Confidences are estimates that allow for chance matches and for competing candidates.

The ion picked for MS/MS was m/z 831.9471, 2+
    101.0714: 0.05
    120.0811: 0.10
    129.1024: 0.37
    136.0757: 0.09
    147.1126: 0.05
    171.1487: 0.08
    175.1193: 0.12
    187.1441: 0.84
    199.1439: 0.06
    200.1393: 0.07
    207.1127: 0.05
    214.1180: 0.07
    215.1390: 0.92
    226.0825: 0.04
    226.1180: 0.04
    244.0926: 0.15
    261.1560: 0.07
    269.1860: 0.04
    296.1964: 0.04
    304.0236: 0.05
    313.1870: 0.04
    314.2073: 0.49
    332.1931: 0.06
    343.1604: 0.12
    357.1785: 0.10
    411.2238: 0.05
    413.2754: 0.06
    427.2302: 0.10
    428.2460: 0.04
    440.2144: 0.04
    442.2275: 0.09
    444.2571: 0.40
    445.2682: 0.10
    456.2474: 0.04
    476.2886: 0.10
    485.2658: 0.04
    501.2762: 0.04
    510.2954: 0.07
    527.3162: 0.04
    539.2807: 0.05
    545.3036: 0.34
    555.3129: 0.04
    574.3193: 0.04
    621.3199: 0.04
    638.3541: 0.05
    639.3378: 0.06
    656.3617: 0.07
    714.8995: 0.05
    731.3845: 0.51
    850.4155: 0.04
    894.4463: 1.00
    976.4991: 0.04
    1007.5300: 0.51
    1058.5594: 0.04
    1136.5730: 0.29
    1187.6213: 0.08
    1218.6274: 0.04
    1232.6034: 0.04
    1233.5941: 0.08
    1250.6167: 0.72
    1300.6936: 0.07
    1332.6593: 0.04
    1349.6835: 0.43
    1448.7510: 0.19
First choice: TIVVNEIYWTPTAR
Posterior probability: 99%
Modifications: none
Formula: C77H119N19O22
Theoretical neutral mass: 1661.8777 Da
Mass error: +1.2 ppm
Cleavages seen: 10 of 13
Protein's organism: Helicobacter cinaedi
Neutral mass: 1661.880 Da
Residues the ladder does not order: T1-I2, P11-A13
Marked peaks:
175.1193,y(1)
444.2571,y(4)
545.3036,y(5)
731.3845,y(6)
894.4463,y(7)
1007.5300,y(8)
1136.5730,y(9)
1250.6167,y(10)
1349.6835,y(11)
1448.7510,y(12)
215.1390,b(2)
314.2073,b(3)
413.2754,b(4)
527.3162,b(5)
656.3617,b(6)
427.2302,y(4)-NH3
1232.6034,y(10)-H2O
1233.5941,y(10)-NH3
1332.6593,y(11)-NH3
296.1964,b(3)-H2O
510.2954,b(5)-NH3
638.3541,b(6)-H2O
639.3378,b(6)-NH3
187.1441,a(2)
171.1487,VV-CO internal
199.1439,VV internal
214.1180,VN internal
226.0825,NE-H2O internal
244.0926,NE internal
313.1870,VVN internal
343.1604,VNE internal
357.1785,NEI internal
442.2275,VVNE internal
456.2474,VNEI internal
136.0757,imm. Y

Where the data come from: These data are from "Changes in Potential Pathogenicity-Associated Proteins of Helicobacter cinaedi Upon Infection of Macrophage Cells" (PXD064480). Origin (species): Helicobacter cinaedi CCUG 18818 = ATCC BAA-847. Proteome of Helicobacter cinaedi strain BAA-847 was profiled under standard culture conditions and after 24 h infection of M1-type macrophages derived from donor blood, to find proteins linked to pathogenicity and foam cell formation. Proteins were proteolysed with trypsin. The experiment used Q Exactive HF as its mass spectrometer.